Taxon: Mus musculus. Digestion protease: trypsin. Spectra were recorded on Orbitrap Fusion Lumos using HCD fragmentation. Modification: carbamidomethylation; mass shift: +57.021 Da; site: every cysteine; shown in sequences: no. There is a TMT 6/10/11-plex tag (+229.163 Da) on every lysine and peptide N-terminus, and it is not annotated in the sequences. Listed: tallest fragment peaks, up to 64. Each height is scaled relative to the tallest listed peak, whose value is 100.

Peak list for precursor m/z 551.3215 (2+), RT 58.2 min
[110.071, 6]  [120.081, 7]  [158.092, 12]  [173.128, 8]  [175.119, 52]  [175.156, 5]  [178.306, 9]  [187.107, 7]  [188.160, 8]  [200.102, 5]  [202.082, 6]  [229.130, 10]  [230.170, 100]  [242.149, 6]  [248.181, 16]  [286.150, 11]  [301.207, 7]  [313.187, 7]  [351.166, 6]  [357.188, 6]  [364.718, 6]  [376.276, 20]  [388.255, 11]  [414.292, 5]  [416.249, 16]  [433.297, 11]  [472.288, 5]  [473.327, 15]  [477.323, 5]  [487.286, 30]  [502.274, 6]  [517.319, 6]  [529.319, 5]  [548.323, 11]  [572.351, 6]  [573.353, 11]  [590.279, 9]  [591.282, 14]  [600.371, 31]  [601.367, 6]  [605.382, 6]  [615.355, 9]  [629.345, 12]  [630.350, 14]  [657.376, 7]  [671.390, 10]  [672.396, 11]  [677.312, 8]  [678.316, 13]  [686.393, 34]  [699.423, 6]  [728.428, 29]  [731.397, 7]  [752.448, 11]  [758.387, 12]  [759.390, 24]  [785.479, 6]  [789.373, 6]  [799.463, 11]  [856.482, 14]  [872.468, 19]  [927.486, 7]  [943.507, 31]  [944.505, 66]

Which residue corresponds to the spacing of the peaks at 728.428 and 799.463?
The observed gap, 71.035, agrees with the residue mass of alanine (A), 71.037.

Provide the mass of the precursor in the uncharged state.
The value is 1100.628 Da, the product of (m/z − 1.00728) and 2.

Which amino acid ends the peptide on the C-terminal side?
It is arginine (R).

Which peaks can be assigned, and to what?
y1 = 175.119, y5 = 502.274, y6 = 615.355, y7 = 686.393, b1 = 416.249, b2 = 487.286, b3 = 600.371, b4 = 728.428, b5 = 799.463, b6 = 856.482, y1-NH3 = 158.092, y2-NH3 = 229.130, y3-NH3 = 286.150, y4-NH3 = 357.188, a1 = 388.255, internal AGA = 200.102, internal ALQ = 313.187, whole tag = 230.170

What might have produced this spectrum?
WALQAGAR - 99%

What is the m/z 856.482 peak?
The peak at m/z 856.482 is b6: the first 6 residues (WALQAG), charge 1+.